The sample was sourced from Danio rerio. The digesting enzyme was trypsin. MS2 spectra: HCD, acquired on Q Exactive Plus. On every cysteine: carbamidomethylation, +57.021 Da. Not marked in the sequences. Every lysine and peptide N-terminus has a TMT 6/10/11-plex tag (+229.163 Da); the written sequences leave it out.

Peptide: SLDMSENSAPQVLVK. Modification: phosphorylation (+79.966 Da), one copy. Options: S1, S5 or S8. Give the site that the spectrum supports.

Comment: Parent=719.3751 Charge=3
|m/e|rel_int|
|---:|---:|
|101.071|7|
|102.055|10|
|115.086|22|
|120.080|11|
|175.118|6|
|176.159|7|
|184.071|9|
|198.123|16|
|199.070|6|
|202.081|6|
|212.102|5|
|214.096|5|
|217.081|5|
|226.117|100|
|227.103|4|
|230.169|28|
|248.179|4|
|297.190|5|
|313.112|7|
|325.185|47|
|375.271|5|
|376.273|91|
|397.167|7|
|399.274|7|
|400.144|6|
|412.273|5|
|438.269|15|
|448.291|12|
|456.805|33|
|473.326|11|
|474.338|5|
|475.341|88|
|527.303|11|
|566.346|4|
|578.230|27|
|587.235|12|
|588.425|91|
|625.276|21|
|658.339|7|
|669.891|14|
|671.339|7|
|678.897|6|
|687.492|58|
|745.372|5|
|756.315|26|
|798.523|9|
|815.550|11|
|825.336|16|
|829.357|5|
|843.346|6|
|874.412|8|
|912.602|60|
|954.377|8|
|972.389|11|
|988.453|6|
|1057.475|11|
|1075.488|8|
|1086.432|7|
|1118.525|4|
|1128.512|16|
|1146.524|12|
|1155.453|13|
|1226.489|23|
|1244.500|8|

Checked against b1 at 397.167, b3 at 625.276 and b4 at 756.315: S1 fits, no fit for S5. Supporting ion data: b3 at 625.276, b4 at 756.315 and b6 at 972.389. Fit: S1, not S8. The site is S1, and the peptide is written S(+79.97)LDMSENSAPQVLVK.

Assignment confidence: 99%
Annotation:
101.071,immonium Q
102.055,immonium E
184.071,internal NS-H2O
198.123,internal PQ-CO
199.070,internal SE-H2O
202.081,internal NS
217.081,internal SE
226.117,internal PQ
230.169,tag ion
325.185,internal PQV
376.273,y1
397.167,b1
412.273,b2-H3PO4
438.269,internal PQVL
448.291,y6-NH3++
456.805,y6++
475.341,y2
527.303,b3-H3PO4
588.425,y3
625.276,b3
658.339,b4-H3PO4
687.492,y4
745.372,b5-H3PO4
756.315,b4
798.523,y5-NH3
815.550,y5
825.336,b5-H2O
843.346,b5
874.412,b6-H3PO4
912.602,y6
954.377,b6-H2O
972.389,b6
988.453,b7-H3PO4
1075.488,b8-H3PO4
1086.432,b7
1146.524,b9-H3PO4
1155.453,b8-H2O
1226.489,b9-H2O
1244.500,b9